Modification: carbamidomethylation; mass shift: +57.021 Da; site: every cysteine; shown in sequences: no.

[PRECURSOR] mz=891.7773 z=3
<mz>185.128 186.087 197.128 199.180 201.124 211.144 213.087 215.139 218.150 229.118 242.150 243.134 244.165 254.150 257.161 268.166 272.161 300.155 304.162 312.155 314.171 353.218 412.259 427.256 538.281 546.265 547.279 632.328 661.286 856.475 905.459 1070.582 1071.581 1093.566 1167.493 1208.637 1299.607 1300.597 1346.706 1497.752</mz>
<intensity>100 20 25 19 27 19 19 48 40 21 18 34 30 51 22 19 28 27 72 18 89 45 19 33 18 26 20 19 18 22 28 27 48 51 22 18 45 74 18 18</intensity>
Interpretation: no confident match
Precursor neutral mass: 2672.310 Da

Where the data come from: The sample was taken from Escherichia coli. Protein digestion was performed with trypsin. Which instrument and fragmentation? Q Exactive and HCD.